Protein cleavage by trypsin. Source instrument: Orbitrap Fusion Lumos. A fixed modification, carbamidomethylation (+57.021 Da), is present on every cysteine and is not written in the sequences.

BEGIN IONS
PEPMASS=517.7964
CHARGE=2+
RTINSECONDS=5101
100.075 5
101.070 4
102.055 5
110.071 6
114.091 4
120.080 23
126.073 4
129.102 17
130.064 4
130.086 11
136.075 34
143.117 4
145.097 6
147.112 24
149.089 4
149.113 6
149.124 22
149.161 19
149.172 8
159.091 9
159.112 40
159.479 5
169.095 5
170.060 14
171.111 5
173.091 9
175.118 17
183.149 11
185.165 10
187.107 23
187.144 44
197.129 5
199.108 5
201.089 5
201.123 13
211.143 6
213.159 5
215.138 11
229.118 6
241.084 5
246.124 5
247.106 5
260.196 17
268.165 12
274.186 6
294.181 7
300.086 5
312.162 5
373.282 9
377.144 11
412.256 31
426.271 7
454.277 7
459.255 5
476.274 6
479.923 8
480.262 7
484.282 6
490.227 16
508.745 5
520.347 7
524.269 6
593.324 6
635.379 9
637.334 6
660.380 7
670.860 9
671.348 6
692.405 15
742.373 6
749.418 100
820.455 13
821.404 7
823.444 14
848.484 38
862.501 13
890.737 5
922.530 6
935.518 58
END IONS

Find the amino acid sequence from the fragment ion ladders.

The uncharged mass of the precursor at m/z 517.7964 (2+) is 1033.578 Da.

y series (read from the C-terminus; start 19.018, water plus a proton):
y1 147.112: +128.094 = K
y2 260.196: +113.084 = L/I
y3 373.282: +113.086 = L/I
y4 520.347: +147.065 = F
y5 635.379: +115.032 = D
y6 749.418: +114.039 = N
y7 848.484: +99.066 = V
y8 935.518: +87.034 = S
What remains between the final y ion and the whole peptide (MH+)? 99.07 = V

With a calculated mass of 1033.581 Da, VSVNDFIIK is the matched peptide. The steps do not tell L from I, so the letters chosen there are not shown by the ladders.

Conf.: confident, 99%
Marked peaks:
mz,ion
749.418,y6
935.518,y8
159.112,a2
848.484,y7
147.112,y1
120.080,imm(F)
187.107,b2
260.196,y2
129.102,y1-H2O
490.227,int NDFI
268.165,b3-H2O
377.144,int NDF
130.086,y1-NH3
373.282,y3
635.379,y5
520.347,y4
459.255,y8-H2O++
169.095,b2-H2O